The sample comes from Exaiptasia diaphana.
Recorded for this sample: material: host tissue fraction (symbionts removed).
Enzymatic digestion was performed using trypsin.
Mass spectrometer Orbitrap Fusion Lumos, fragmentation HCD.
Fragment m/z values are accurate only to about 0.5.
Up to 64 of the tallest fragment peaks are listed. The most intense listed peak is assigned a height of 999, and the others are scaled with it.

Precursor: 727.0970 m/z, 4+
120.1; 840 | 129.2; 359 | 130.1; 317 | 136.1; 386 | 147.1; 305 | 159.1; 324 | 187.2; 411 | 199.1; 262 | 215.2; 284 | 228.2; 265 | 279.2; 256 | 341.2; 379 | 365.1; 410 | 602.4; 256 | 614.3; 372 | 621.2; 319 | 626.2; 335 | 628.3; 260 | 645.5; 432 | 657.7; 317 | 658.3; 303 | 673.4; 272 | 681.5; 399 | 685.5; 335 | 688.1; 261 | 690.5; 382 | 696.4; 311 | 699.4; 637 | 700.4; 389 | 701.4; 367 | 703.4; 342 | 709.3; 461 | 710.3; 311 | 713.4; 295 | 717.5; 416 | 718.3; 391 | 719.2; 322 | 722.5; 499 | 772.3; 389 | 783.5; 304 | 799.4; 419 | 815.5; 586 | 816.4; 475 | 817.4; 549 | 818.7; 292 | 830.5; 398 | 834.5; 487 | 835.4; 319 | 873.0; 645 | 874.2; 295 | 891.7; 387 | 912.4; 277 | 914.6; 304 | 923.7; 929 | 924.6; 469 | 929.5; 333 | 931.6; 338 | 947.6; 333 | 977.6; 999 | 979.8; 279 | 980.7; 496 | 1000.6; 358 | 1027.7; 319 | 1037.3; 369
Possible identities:
1. SGTIFDNVLITDSVESAEEM(+15.99)AKEFEK - 90%
Elemental formula: C125H197N29O48S | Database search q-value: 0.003 | Source protein: Calreticulin (A0A913X949) | Position in protein: 322-347 | Precursor neutral mass: 2904.359 Da | Stretches of unproven order: S1-D6, N7-V8, V14-E25
Peak assignments:
m/z 147.1: y1+ +K
m/z 772.3: y13++
m/z 815.5: y14++ +S
m/z 873.0: y15++ +D
m/z 923.7: y16++ +T
m/z 979.8: y17++ +I
m/z 621.2: b6+
m/z 834.5: b8+ +NV
m/z 947.6: b9+ +L
m/z 228.2: b3-H2O+
m/z 673.4: b13-H2O++
m/z 1027.7: y8+ or y18-H2O++
m/z 120.1: Imm-F
m/z 835.4: b8+ M+1